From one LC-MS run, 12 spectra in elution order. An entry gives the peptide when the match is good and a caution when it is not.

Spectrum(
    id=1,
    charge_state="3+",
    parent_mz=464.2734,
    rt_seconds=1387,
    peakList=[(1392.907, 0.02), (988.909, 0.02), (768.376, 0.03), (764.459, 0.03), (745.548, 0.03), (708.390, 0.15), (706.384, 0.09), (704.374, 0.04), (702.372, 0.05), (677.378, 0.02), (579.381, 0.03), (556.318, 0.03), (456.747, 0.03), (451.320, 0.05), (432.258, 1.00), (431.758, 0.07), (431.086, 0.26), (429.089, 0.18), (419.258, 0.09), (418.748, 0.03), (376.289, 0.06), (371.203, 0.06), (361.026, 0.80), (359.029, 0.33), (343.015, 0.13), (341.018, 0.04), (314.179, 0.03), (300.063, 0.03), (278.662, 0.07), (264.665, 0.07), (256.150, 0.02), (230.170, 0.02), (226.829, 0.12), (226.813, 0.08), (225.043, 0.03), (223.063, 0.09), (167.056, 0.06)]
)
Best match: (+304.21)-NHANAQK(+304.21)
How sure: 90%
Mass error: +0.7 ppm
Backbone bonds with an ion: 6 of 6
Peak assignments:
b2^2 278.66
b3^2 314.18
b4^2 371.20
b1 419.26
y1 451.32
b2 556.32
y2 579.38
y4 764.46

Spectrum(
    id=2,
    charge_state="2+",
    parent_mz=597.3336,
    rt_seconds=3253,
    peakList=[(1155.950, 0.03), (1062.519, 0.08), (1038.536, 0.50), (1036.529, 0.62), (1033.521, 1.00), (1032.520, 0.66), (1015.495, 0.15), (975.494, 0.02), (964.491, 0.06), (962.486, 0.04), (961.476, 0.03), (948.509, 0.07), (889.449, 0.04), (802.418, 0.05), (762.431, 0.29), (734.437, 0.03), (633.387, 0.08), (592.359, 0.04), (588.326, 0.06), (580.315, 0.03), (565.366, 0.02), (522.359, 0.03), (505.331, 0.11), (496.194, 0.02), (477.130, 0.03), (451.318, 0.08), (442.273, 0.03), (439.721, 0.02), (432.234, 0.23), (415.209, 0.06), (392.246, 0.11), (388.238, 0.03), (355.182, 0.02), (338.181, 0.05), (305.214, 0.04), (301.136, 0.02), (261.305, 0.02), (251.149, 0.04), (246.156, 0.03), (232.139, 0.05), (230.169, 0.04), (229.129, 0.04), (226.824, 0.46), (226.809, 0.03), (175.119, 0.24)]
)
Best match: (+304.21)-SIQEWAR
How sure: 99%
Mass error: +0.1 ppm
Backbone bonds with an ion: 6 of 6
Peak assignments:
y1 175.12
y2-NH3 229.13
y2 246.16
cleaved tag 305.21
b1 392.25
y3-NH3 415.21
y3 432.23
b2 505.33
precursor-H2O^2 588.33
b3 633.39
a4 734.44
b4 762.43
y6 802.42
b5 948.51

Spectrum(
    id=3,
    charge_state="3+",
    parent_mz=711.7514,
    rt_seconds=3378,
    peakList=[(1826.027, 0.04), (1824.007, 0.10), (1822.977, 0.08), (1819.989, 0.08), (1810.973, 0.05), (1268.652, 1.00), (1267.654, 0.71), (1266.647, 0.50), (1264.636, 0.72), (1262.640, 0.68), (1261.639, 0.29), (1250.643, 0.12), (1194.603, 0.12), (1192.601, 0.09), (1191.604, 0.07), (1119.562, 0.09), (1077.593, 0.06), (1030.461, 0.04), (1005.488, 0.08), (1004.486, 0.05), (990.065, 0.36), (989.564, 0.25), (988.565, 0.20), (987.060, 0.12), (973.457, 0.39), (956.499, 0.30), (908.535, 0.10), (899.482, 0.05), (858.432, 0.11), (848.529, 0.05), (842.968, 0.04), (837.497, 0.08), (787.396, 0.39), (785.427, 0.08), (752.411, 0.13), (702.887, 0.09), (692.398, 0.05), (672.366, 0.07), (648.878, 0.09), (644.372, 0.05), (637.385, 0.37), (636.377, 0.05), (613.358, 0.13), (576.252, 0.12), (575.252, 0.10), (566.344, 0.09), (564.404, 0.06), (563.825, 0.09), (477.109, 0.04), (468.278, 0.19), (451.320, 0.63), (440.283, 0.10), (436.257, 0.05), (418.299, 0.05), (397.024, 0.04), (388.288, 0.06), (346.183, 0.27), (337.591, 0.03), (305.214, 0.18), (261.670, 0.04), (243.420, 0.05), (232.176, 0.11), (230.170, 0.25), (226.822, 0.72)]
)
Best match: (+304.21)-MK(+304.21)EEVASGQ(+0.98)IK(+304.21)
How sure: 75%
Close rivals: none of these (25%)
Peak assignments:
cleaved tag 305.21
b1 436.26
y1 451.32
b4^2 563.83
y2 564.40
b5^2 613.36
b6^2 648.88
b7^2 692.40
b9^2 785.43
y5 837.50
y6 908.54

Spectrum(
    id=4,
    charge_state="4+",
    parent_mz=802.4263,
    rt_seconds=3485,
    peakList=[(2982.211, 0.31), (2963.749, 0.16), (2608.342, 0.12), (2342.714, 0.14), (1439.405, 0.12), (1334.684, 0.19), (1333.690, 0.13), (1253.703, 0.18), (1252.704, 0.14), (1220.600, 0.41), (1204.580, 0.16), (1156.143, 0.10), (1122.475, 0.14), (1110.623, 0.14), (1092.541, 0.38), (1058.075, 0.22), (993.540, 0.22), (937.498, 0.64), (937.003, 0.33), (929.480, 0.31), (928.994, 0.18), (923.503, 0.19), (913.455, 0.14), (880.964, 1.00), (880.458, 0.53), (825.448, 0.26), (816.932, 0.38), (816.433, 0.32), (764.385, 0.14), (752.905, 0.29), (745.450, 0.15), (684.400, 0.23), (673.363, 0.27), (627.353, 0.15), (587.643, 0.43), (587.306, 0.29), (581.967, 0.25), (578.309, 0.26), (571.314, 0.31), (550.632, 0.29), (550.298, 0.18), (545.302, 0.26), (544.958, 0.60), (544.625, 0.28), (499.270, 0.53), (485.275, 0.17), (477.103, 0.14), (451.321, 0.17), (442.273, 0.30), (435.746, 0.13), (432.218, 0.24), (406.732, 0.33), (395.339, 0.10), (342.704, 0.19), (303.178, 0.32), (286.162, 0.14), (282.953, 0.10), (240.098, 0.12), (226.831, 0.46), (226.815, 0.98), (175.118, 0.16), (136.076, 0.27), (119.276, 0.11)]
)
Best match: (+304.21)-HELQGQIAAHNQQIIQYQQQIEQR picked at isotope +1
How sure: 99%
Backbone bonds with an ion: 18 of 23
Peak assignments:
Y immonium 136.08
y1 175.12
b2^2 286.16
y2 303.18
b3^2 342.70
b4^2 406.73
y3 432.22
b1 442.27
b6^2 499.27
b12^3 544.63
b12^3 13C 544.96
y4 545.30
b2 571.31
b13^3 587.31
b13^3 13C 587.64
y5 673.36
b3 684.40
b12^2 816.43
b12^2 13C 816.93
b13^2 880.46
b13^2 13C 880.96
y7 929.48
b14^2 937.00
b14^2 13C 937.50
b15^2 993.54
y8 1092.54
b7 1110.62
y9 1220.60
b9 1252.70
b9 13C 1253.70
y10 1333.69
y10 13C 1334.68

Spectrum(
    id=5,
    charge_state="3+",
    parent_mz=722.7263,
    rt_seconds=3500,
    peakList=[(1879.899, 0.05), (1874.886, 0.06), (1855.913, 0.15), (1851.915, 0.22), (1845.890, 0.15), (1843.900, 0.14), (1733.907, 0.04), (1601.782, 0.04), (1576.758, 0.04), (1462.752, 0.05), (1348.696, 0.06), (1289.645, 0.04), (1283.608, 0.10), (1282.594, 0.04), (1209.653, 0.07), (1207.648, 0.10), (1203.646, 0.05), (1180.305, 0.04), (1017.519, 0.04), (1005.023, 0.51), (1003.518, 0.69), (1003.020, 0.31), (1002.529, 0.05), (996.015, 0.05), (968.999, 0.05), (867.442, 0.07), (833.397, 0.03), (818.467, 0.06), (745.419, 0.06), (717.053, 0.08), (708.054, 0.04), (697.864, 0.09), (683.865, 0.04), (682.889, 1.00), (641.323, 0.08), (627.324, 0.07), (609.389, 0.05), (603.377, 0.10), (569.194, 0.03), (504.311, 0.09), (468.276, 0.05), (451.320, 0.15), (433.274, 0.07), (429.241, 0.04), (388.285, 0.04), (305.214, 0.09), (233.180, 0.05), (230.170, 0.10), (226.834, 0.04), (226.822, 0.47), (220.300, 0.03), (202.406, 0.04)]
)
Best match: (+304.21)-QAVTNPENTIYSAK(+304.21) with a sodium ion in place of a proton (+21.982 Da); the site is not settled
How sure: 40%
Close rivals: none of these (60%)
Peak assignments:
cleaved tag 305.21
b1 433.27
y1 451.32
b2 504.31
b3 603.38
y3 609.39
precursor-NH3^3 717.05
b5 818.47
y13^2 867.44
y9 1348.70
y10 1462.75
y13 1733.91

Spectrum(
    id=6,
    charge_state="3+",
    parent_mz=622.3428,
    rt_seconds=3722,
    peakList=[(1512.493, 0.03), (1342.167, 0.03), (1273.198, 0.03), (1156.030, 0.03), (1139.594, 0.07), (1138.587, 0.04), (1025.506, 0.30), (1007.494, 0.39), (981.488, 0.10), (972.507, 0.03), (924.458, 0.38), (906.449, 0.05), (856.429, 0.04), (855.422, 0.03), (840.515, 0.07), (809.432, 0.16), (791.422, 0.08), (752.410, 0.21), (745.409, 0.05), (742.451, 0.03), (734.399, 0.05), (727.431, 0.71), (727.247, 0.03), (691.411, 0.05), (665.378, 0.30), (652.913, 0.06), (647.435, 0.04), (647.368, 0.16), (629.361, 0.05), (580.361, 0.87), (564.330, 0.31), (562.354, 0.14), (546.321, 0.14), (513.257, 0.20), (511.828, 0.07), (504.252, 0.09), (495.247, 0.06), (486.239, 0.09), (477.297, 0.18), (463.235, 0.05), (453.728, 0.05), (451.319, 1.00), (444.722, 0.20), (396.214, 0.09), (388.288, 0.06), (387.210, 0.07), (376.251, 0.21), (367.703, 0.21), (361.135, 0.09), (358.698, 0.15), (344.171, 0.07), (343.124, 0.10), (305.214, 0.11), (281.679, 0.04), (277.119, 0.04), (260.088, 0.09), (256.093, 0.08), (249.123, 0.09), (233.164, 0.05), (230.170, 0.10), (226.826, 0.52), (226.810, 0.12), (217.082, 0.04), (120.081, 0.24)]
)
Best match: (+304.21)-ATSTSGDTLFQ(+0.98)K(+304.21)
How sure: 99%
Mass error: -0.5 ppm
Backbone bonds with an ion: 11 of 11
Peak assignments:
F immonium 120.08
int. DT 217.08
int. FQ(+0.98)-CO 249.12
int. SGD 260.09
int. FQ(+0.98) 277.12
cleaved tag 305.21
int. TSGD 361.14
b1 376.25
y1 451.32
b2 477.30
b3-H2O 546.32
y2-H2O 562.35
b3 564.33
y2 580.36
b4-H2O 647.37
b4 665.38
y3 727.43
b5-H2O 734.40
b5 752.41
b6-H2O 791.42
b6 809.43
y4 840.52
b7-H2O 906.45
b7 924.46
b8-H2O 1007.49
b8 1025.51
b9 1138.59

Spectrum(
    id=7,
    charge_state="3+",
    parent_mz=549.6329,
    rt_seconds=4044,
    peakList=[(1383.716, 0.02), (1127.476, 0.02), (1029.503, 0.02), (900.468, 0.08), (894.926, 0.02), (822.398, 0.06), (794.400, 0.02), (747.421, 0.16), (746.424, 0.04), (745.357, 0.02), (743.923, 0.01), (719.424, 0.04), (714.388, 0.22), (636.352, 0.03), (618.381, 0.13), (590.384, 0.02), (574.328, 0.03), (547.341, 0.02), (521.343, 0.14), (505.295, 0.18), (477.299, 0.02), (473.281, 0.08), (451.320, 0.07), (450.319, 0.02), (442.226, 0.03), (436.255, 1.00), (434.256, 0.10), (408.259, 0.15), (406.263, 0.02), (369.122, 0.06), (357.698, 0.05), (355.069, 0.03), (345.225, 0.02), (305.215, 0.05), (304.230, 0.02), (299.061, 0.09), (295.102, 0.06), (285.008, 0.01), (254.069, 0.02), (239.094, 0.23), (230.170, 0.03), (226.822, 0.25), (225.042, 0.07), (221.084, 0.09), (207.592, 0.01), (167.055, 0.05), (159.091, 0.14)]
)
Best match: (+304.21)-EALEWGT(-18.01)TGAGLR
How sure: 80%
Close rivals: (+304.21)-EALEWGTT(-18.01)GAGLR (5%)
Peak assignments, assuming the first:
W immonium 159.09
cleaved tag 305.22
y3 345.23
y8^2 357.70
a1 406.26
b1 434.26
y9-NH3^2 442.23
y5 473.28
a2 477.30
b2 505.30
y6 574.33
a3 590.38
b3 618.38
y8 714.39
a4 719.42
b4 747.42
y9 900.47
y10 1029.50

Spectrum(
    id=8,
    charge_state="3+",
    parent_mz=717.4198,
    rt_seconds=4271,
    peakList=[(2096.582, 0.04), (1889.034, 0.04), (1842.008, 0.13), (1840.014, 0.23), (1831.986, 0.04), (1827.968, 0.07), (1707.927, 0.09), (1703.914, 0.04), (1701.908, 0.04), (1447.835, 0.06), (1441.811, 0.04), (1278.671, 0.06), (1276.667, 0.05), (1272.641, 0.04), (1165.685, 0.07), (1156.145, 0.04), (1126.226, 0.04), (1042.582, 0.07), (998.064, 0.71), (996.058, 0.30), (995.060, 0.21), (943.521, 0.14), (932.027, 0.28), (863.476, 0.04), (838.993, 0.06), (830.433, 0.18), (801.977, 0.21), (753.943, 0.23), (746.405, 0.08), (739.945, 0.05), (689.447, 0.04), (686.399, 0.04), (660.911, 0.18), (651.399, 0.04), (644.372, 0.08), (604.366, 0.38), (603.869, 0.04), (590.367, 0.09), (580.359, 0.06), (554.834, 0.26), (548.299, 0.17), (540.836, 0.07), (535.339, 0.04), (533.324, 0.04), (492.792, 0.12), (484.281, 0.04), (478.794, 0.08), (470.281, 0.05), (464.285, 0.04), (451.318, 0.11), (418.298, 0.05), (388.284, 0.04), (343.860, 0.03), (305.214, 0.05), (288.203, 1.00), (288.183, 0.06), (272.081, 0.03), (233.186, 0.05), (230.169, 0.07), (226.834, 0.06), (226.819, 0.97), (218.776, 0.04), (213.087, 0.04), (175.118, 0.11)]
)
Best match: (+304.21)-GADK(+304.21)QVIGQ(+0.98)VAADLR
How sure: 98%
Mass error: +1.1 ppm
Backbone bonds with an ion: 8 of 14
Peak assignments:
y1 175.12
y2 288.20
cleaved tag 305.21
b3 548.30
b5^2 554.83
b6^2 604.37
y6 644.37
b7^2 660.91
b9^2 753.94
y12^2 801.98
y8 830.43
b11^2 838.99
b13^2 932.03
y9 943.52
y10 1042.58

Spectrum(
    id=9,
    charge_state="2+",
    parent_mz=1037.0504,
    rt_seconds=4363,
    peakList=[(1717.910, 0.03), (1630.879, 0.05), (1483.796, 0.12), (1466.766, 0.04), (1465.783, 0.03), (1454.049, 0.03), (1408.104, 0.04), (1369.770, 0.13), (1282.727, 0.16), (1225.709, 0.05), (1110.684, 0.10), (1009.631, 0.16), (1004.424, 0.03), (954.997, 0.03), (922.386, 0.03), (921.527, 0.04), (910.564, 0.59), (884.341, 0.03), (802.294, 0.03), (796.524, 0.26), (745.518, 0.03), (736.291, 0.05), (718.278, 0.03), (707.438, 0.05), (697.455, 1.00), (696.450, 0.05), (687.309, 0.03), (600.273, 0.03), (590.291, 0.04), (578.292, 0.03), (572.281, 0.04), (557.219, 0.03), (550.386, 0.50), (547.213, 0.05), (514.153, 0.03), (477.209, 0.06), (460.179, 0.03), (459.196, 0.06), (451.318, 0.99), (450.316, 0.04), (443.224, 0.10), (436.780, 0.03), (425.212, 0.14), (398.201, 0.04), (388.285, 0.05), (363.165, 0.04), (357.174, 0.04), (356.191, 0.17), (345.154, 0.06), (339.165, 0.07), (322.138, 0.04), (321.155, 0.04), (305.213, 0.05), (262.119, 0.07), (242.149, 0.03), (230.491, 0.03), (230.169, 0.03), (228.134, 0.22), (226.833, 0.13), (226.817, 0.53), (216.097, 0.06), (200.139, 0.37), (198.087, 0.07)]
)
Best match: NIQSFNSGDTVNVFVK(+304.21)
How sure: 99%
Mass error: -0.0 ppm
Backbone bonds with an ion: 14 of 15
Peak assignments:
int. QS-H2O 198.09
a2 200.14
int. QS 216.10
b2 228.13
int. IQ 242.15
int. FN 262.12
cleaved tag 305.21
b3-NH3 339.17
int. QSF-H2O 345.15
b3 356.19
int. QSF 363.17
b4-H2O 425.21
b4 443.22
y1 451.32
int. QSFN 477.21
y2 550.39
b5-H2O 572.28
b5 590.29
b6-NH3 687.31
y3 697.46
y4 796.52
y5 910.56
y6 1009.63
y7 1110.68
y8 1225.71
y9 1282.73
y10 1369.77
y11-H2O 1465.78
y11-NH3 1466.77
y11 1483.80
y12 1630.88
y13 1717.91

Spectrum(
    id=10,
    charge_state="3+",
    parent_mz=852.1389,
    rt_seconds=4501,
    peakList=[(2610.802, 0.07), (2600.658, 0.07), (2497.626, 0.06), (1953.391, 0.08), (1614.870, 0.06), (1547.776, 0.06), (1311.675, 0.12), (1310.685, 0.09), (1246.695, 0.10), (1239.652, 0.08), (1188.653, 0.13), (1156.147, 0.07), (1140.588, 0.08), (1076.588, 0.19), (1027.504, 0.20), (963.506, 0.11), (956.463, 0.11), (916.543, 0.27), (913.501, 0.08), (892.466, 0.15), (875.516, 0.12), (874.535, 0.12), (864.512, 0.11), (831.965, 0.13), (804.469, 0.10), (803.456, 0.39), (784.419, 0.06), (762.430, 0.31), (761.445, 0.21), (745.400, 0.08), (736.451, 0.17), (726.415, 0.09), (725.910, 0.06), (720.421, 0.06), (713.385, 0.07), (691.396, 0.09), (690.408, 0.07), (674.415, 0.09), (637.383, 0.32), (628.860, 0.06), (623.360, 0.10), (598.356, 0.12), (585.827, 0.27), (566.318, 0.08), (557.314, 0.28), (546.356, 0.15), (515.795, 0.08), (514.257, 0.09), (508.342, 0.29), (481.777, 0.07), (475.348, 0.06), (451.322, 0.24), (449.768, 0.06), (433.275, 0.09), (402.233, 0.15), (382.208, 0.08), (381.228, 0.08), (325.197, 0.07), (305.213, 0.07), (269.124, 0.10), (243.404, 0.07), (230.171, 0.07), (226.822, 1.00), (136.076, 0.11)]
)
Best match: (+304.21)-QIQEINTGILIAN(+0.98)GADM(+15.99)K(+304.21)
How sure: 95%
Mass error: -0.8 ppm
Backbone bonds with an ion: 13 of 17
Peak assignments:
cleaved tag 305.21
b1 433.28
y1 451.32
y7^2 514.26
b2 546.36
y2 598.36
b3 674.42
y3 713.39
y4-CH4SO 720.42
y4 784.42
b4 803.46
y6-CH4SO 892.47
b5 916.54
y6 956.46
y7-CH4SO 963.51
y7 1027.50
y8-CH4SO 1076.59
y8 1140.59
b8 1188.65

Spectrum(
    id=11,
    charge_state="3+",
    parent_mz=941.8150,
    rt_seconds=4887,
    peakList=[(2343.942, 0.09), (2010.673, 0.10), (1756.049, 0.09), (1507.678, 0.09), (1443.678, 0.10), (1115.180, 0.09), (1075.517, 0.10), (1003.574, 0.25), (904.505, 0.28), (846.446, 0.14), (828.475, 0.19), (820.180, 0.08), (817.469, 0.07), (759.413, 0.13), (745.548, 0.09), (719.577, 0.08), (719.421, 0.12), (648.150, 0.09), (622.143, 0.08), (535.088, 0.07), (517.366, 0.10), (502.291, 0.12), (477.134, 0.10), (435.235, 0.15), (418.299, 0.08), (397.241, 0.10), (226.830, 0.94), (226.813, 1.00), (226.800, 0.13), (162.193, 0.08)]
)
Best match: (+304.21)-IVSDGQVQALGDLM(+15.99)GGDSPLNPYR picked at isotope +1
How sure: 90%
Backbone bonds with an ion: 10 of 23
Peak assignments:
b1 418.30
y3 435.24
b2 517.37
b4 719.42
y6 759.41
y7 846.45
b6 904.51
b7 1003.57
y10 1075.52
y14-CH4SO 1443.68
y14 1507.68

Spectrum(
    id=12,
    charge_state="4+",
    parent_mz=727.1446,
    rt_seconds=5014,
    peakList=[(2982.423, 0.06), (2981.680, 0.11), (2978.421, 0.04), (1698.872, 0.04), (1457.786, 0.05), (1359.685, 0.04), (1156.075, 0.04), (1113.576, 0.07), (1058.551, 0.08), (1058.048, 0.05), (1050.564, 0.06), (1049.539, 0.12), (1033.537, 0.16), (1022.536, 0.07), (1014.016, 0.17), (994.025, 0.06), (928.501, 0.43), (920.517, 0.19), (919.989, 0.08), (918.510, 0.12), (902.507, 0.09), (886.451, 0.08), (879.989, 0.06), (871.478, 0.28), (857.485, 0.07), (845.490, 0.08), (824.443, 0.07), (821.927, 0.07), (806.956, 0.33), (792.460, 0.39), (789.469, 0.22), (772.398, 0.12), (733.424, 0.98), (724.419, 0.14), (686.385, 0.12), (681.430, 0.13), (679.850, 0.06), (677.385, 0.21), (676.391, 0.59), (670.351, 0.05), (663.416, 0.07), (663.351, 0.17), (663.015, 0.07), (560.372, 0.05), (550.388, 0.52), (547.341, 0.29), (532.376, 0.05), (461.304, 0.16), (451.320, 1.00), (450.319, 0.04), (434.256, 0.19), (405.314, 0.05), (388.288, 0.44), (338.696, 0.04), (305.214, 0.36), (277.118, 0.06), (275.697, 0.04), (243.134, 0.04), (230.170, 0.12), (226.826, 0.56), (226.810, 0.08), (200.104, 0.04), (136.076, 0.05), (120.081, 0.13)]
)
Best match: (+304.21)-EIELENK(+304.21)FENMGAQ(-17.03)MVK(+304.21)
How sure: 60%
Close rivals: (+304.21)-EIELEN(-17.03)K(+304.21)FENMGAQMVK(+304.21) (10%); none of these (30%)
Peak assignments, assuming the first:
F immonium 120.08
int. IE 243.13
y2^2 275.70
int. FE 277.12
cleaved tag 305.21
b1 434.26
y1 451.32
y2-H2O 532.38
b2 547.34
y2 550.39
y3-H2O 663.42
int. ENK(+304.21) 676.39
y3 681.43
b7-NH3^2 724.42
b4 789.47
y4 792.46
b5 918.51
y6 920.52
y11-H2O^2 928.50

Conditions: Enzyme: trypsin. Instrument used: Orbitrap Fusion Lumos.